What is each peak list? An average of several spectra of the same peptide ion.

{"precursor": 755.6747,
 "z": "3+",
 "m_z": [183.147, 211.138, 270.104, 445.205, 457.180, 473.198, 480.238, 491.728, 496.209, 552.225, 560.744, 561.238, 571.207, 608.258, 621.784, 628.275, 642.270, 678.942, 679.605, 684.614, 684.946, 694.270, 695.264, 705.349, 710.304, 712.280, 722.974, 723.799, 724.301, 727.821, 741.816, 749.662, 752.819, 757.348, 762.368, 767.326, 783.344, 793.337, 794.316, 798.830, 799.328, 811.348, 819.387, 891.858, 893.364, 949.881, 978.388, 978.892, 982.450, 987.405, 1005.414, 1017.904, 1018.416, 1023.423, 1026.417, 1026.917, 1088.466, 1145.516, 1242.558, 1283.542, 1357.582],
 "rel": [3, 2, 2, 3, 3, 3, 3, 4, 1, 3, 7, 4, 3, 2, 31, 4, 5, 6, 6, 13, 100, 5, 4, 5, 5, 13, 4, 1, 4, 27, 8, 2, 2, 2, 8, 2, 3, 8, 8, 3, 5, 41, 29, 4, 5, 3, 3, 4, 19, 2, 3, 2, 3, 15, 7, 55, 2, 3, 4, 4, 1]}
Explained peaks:
  811.348 b7
  621.784 y11^2
  819.387 y8
  727.821 y13^2
  982.450 y9
  1023.423 b9
  712.280 b6
  794.316 b7-NH3
  762.368 y7
  793.337 b7-H2O
  560.744 b10^2
  642.270 b11^2
  705.349 y6
  694.270 b6-H2O
  561.238 b10^2 iso1
  1242.558 y11
  491.728 y9^2
  695.264 b6-H2O iso1
  1283.542 b11
  473.198 internal PDPY
  480.238 y4
  1145.516 y10
  783.344 a7
  1005.414 b9-H2O
  552.225 b10-NH3^2
  749.662 prec-H2O^3
  723.799 b12^2
  496.209 b4
  1357.582 y12
Interpretation: QHTESEVPDPYYGGPQGFEK
Confidence: 99%
PTMs: none; Chemical formula: C101H141N25O35; Theoretical neutral mass: 2264.0022 Da; Residues whose order the peaks leave open: Q1-E4, S5-E6, P15-Q16, G17-K20

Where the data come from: The specimen is from Zea mays. The experiment used CID for fragmentation.